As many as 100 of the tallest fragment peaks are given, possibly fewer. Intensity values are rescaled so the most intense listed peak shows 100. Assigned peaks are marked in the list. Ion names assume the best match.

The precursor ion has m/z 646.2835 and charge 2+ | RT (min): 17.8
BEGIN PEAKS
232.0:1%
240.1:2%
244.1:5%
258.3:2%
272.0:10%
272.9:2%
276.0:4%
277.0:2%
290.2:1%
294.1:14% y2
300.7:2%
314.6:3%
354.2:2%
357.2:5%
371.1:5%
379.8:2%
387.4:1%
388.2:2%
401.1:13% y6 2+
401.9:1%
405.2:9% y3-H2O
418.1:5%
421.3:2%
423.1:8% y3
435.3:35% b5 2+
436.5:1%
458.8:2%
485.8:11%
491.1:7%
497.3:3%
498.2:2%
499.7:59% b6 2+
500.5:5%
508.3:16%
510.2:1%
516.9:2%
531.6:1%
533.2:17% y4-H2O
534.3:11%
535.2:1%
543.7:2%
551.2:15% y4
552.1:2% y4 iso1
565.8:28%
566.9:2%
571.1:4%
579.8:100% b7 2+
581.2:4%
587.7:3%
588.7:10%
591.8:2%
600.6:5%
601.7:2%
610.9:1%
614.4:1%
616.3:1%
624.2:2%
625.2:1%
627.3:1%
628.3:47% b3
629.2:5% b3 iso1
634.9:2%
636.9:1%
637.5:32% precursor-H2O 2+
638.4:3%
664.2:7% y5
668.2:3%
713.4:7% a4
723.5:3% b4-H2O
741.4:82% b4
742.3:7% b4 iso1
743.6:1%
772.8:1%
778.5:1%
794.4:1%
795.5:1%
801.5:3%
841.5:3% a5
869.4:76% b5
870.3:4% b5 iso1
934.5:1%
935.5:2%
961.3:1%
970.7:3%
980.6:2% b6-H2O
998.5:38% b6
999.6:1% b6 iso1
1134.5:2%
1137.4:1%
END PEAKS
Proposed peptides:
* (+229.16)-TC(+57.02)HIQEC(+57.02)D	near certain, 99%
Chemical formula: C48[13C]4H83N14[15N]O19S2; Calculated monoisotopic mass: 1290.5536 Da; Mass error: -0.9 ppm; Protein's organism: Homo sapiens; Observed mass: 1290.552 Da; Peptide ends: one end was not made by the enzyme; Stretches of unproven order: T1-C2

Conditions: Sample organism: Homo sapiens. Sample details: fraction: 5. Digestion was done with trypsin. Instrument = Orbitrap Fusion Lumos; fragmentation = CID. Fragment masses are of low resolution, good to about 0.5 m/z.